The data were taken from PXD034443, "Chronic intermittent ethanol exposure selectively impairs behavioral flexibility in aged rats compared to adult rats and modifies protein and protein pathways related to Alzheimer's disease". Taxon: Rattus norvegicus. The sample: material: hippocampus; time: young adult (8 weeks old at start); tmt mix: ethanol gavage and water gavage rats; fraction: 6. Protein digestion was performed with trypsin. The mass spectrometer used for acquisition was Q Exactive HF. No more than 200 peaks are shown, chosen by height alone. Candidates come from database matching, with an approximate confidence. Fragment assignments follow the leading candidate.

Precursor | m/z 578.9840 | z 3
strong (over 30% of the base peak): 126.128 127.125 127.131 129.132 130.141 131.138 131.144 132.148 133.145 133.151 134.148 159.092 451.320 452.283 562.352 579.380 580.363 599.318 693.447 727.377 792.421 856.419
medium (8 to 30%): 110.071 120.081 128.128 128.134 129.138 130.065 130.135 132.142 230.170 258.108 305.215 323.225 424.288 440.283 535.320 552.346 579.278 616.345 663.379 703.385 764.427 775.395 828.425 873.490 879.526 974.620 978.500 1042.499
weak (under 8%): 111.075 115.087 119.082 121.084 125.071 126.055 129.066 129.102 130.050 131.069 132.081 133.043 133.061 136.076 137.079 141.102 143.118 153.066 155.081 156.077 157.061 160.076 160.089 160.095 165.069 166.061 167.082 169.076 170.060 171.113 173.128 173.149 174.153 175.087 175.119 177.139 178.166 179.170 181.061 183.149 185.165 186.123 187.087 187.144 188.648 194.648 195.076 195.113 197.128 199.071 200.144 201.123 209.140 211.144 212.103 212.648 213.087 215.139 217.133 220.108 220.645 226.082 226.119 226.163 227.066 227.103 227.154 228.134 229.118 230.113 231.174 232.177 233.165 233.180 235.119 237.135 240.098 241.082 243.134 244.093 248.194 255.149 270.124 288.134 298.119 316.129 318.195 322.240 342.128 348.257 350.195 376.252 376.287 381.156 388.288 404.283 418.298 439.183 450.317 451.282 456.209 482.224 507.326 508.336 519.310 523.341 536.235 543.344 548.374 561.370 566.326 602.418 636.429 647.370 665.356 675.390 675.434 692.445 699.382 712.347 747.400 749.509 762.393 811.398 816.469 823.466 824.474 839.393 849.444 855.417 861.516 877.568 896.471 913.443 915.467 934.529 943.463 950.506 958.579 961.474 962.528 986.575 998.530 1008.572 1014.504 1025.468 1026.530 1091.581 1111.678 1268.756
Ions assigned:
mz,ion
120.08,immonium F
121.08,immonium F 13C
126.13,tag reporter
127.13,tag reporter
127.13,tag reporter
128.13,tag reporter
128.13,tag reporter
129.13,tag reporter
129.14,tag reporter
130.14,tag reporter
130.14,tag reporter
131.14,tag reporter
131.14,tag reporter
132.14,tag reporter
132.15,tag reporter
133.15,tag reporter
133.15,tag reporter
134.15,tag reporter
159.09,immonium W
160.10,immonium W 13C
215.14,internal LE-CO
226.16,y1 2+
230.11,internal QE-CO
240.10,internal QE-H2O
243.13,internal LE
258.11,internal QE
288.13,internal EW-CO
298.12,internal EW-H2O
305.22,intact tag
316.13,internal EW
424.29,a1
451.32,y1
452.28,b1
535.32,b2-CH4SO
562.35,y2-H2O
599.32,b2
663.38,b3-CH4SO
675.43,y3-H2O
693.45,y3
699.38,a3
727.38,b3
792.42,b4-CH4SO
828.43,a4
839.39,b4-NH3
856.42,b4
861.52,y4-H2O
879.53,y4
978.50,b5-CH4SO
1008.57,y5
1014.50,a5
1025.47,b5-NH3
1042.50,b5
1091.58,b6-CH4SO
Rank 1: (+304.21)-FM(+15.99)QEWLEK(+304.21) (very high)
Mods: a TMTpro tag on the N-terminus, oxidation on M2 and a TMTpro tag on K8 | Formula: C68[13C]14H125N13[15N]4O21S | Monoisotopic mass: 1733.9308 Da | Precursor mass error: -0.3 ppm | Matched intensity: 68% | Bond coverage: 6 of 7 | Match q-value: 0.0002 | Protein: acylphosphatase (Acyp1, A0A0G2K899) | Precursor neutral mass: 1733.930 Da | Residues the ladder does not order: L6-E7